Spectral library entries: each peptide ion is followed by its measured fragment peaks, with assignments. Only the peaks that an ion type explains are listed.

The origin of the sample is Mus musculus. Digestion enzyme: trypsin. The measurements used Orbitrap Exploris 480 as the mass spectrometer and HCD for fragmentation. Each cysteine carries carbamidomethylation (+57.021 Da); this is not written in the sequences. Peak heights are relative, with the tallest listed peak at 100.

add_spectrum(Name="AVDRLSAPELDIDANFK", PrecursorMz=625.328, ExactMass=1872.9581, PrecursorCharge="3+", ions={120.081: (48, "F immonium"), 129.102: (30, "y1-H2O"), 130.087: (10, "y1-NH3"), 141.103: (9, "int AP-CO"), 143.118: (33, "a2"), 147.113: (16, "y1"), 169.097: (9, "int AP"), 171.113: (12, "b2"), 183.113: (6, "int LS-H2O"), 186.088: (6, "int AN"), 187.072: (5, "int DA"), 199.108: (25, "int PE-CO"), 201.123: (21, "int LS"), 227.102: (35, "int PE"), 229.118: (13, "int LD"), 240.134: (20, "y4^2+"), 258.144: (14, "a3"), 294.180: (20, "y2"), 301.114: (11, "int DAN"), 344.146: (9, "int DID"), 391.199: (9, "y3-NH3"), 408.226: (17, "y3"), 442.242: (7, "b4"), 455.216: (14, "int PELD"), 462.236: (5, "y4-NH3"), 479.262: (31, "y4"), 594.287: (40, "y5"), 642.360: (23, "b6"), 685.400: (50, "a7"), 695.383: (10, "b7-H2O"), 707.373: (25, "y6"), 713.394: (100, "b7"), 822.396: (46, "y7"), 911.494: (22, "a9"), 935.482: (20, "y8"), 939.490: (64, "b9"), 1064.538: (7, "y9"), 1167.615: (12, "b11")})
Assignment confidence: high